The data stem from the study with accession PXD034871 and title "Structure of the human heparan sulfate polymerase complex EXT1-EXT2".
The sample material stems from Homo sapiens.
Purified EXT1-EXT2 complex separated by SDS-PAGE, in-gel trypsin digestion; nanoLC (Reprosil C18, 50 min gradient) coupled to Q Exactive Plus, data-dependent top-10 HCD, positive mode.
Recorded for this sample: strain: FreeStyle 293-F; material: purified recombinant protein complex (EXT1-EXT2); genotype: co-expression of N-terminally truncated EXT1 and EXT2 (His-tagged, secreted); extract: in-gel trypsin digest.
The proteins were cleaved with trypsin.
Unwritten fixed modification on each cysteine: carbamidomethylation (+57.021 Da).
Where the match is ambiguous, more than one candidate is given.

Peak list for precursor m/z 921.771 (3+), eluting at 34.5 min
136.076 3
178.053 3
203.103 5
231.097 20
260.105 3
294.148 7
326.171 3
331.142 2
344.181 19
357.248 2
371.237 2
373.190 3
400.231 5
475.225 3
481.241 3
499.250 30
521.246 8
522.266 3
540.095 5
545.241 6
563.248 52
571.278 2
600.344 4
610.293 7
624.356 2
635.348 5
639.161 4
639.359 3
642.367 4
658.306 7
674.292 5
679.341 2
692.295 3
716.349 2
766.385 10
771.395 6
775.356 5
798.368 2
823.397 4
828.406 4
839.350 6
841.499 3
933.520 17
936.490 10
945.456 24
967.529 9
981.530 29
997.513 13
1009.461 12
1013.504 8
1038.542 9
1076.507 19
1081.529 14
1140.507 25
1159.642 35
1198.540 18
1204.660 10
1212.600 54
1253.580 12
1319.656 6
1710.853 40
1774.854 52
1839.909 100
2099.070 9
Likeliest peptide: TELMQASLDPSVTHLMGLFEPGDM(+15.99)K
Probability: 99%
Bond coverage: 12 of 24
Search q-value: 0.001
Protein: Alkaline phosphatase, placental type (ALPP, P05187)
Protein positions: 273-297
Organism: Homo sapiens
What each peak is: y2 294.148 | y5 563.248 | y6 692.295 | y7 839.350 | y9 1009.461 | y10 1140.507 | y11 1253.580 | y16 1774.854 | y17^2 945.456 | b2 231.097 | b3 344.181 | b4 475.225 | y5-64 499.250 | y5-18 545.241 | y6-18 674.292 | y10-64 1076.507 | y16-64 1710.853 | b3-18 326.171 | a2 203.103 | int MQA 331.142 | int LMQ 373.190 | int PSVTH 522.266 | int PSVTHL 635.348